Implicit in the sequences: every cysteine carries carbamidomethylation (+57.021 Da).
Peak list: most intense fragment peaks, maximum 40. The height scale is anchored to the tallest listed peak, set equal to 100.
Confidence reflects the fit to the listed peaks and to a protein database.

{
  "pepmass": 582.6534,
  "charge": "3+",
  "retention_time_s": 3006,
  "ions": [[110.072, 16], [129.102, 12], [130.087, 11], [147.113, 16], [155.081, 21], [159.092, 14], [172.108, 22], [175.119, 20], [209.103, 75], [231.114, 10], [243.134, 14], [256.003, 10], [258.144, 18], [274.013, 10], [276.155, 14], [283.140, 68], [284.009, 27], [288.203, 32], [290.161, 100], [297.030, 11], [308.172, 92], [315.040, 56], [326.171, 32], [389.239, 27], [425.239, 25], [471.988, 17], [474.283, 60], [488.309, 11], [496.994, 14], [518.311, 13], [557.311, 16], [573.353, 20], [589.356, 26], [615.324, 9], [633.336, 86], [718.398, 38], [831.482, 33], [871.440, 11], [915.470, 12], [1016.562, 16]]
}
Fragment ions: 147.11 = y1 +K, 276.16 = y2 +E, 389.24 = y3 +L, 488.31 = y4 +V, 589.36 = y5 +T, 718.40 = y6 +E, 831.48 = y7 +L, 1016.56 = y9 +GQ, 557.31 = y10²⁺ +P, 209.10 = b2 +HA, 308.17 = b3 +V, 518.31 = b5 +PL, 633.34 = b6 +D, 915.47 = b9 +PGQ, 129.10 = y1-H2O, 130.09 = y1-NH3, 258.14 = y2-H2O, 290.16 = b3-H2O, 615.32 = b6-H2O, 155.08 = int. PG, 243.13 = int. LE, 283.14 = int. PGQ, 326.17 = int. PLD, 425.24 = int. VPLD, 110.07 = imm. H
First choice: HAVPLDPGQLETVLEK
P(correct): 0.99
Next best: n/a
Matched intensity: 71%
Order not fixed by the main ion series: H1-A2, P4-L5, G8-Q9

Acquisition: Sampled organism(s): Homo sapiens. For these spectra the fragmentation method was HCD.